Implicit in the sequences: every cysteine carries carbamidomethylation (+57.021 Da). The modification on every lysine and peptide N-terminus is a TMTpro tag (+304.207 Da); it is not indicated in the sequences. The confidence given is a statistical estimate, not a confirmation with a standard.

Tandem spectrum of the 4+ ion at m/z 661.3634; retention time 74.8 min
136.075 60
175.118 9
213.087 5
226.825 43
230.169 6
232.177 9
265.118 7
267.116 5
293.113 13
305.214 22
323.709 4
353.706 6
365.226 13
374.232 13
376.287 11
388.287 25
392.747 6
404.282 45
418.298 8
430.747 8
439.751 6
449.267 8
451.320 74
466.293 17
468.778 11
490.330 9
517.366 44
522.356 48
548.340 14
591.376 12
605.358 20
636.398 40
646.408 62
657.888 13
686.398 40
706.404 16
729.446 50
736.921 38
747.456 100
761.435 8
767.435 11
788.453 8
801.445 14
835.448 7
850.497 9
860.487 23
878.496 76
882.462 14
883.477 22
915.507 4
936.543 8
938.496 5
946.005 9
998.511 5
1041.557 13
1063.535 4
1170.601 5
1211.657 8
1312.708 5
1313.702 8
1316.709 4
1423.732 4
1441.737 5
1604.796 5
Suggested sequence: VIETMYETGKDMNAK
Reliability: high
Modified residues: only the fixed ones
Elemental formula: C97[13C]21H195N21[15N]6O35S2
Cleavages seen: 14 of 14
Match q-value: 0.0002
Neutral mass: 2641.424 Da
Explained peaks:
136.08  immonium Y
265.12  int(YE-CO)
293.11  int(YE)
305.21  whole tag
376.29  a1+
404.28  b1+
451.32  y1+
490.33  int(GK)
517.37  b2+
522.36  y2+
591.38  int(TGK)
605.36  int(GKD)
636.40  y3+
646.41  b3+
657.89  y6++
686.40  y7++
706.40  int(TGKD)
729.45  b4-H2O+
736.92  y8++
747.46  b4+
767.44  y4+
801.45  y9++
850.50  a5+
860.49  b5-H2O+
878.50  b5+
882.46  y5+
938.50  b11++
1041.56  b6+
1063.54  y13++
1170.60  b7+

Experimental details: Digestion of the proteins employed trypsin. Mass spectrometer: Orbitrap Fusion Lumos.